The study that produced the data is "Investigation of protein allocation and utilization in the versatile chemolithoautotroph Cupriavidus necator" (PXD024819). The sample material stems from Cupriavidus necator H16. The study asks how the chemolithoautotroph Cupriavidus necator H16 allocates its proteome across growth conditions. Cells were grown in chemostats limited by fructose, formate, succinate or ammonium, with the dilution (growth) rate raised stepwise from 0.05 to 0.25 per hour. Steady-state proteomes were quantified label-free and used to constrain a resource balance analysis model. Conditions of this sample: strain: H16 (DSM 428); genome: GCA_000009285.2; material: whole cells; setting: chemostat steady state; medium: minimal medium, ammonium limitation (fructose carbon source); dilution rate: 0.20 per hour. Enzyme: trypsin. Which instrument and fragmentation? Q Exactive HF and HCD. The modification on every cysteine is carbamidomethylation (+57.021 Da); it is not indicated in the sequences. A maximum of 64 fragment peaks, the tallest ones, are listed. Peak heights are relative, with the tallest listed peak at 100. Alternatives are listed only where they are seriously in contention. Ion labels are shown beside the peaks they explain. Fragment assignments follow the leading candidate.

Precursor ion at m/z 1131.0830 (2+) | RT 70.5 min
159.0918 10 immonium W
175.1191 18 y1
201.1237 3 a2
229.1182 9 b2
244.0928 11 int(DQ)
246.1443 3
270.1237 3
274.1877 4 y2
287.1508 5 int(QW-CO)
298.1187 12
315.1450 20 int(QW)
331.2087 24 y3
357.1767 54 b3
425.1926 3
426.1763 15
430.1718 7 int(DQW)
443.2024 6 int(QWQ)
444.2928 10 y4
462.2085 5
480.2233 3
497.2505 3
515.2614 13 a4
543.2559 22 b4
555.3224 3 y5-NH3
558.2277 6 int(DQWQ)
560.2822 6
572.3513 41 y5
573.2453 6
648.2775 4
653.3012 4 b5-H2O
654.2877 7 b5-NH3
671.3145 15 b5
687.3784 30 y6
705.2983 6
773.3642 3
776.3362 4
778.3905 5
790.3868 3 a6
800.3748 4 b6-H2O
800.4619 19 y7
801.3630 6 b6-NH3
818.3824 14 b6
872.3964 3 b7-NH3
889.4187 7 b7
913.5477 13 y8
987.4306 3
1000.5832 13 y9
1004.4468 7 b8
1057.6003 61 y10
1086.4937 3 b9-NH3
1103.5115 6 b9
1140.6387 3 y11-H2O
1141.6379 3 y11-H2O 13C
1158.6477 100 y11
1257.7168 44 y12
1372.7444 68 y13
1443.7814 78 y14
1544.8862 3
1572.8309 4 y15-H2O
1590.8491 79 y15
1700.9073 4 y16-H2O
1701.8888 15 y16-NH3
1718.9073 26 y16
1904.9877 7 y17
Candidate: LDQWQFADVTGSLIDQLGVR
How sure: 99%
Elemental formula: C101H157N27O32
Bond coverage: 18 of 19
From protein: Alkyl hydroperoxide reductase C (BJN34_07395, A0A1U9ULR7)
Species: Cupriavidus necator